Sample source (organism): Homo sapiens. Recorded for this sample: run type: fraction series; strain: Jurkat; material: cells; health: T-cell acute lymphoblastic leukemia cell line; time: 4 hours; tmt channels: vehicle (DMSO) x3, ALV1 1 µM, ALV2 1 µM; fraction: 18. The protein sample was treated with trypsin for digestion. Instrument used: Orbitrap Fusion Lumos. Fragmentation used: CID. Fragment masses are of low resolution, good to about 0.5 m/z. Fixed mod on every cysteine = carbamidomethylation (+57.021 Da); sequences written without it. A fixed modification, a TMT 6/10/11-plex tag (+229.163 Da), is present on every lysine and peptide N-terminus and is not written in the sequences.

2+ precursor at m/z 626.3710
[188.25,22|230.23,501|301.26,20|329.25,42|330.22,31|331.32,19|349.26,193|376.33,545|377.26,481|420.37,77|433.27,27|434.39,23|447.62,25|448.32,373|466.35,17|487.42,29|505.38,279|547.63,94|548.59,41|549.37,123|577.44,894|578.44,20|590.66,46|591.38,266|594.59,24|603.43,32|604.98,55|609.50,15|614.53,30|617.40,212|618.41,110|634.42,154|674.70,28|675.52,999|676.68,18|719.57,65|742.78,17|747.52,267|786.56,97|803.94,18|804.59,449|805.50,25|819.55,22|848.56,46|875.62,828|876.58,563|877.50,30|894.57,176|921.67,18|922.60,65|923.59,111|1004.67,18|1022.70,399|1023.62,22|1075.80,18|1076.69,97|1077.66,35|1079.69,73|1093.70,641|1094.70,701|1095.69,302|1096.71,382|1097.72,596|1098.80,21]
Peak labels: y1 at 376.33, y2 at 505.38, y4 at 675.52, y5 at 804.59, y6 at 875.62, b2 at 448.32, b3 at 577.44, b4 at 634.42, b5 at 747.52, y2-H2O at 487.42, y4-H2O++ at 329.25, y5-H2O at 786.56, a1 at 349.26, a2 at 420.37, a3 at 549.37, a5 at 719.57, a6 at 848.56, p-H2O++ at 617.40, b3 isotope at 578.44, y4 isotope at 676.68, y5 isotope at 805.50
Interpretation: FAEGLEK
Chance of being right: 0.99
Other candidates: none
Modifications: only the fixed ones
Precursor mass error: -0.1 ppm
Intensity explained: 48%
Source protein: Rho GTPase-activating protein 45 (ARHGAP45, Q92619)
Location: 126-132
Taxon: Homo sapiens
Precursor neutral mass: 1250.727 Da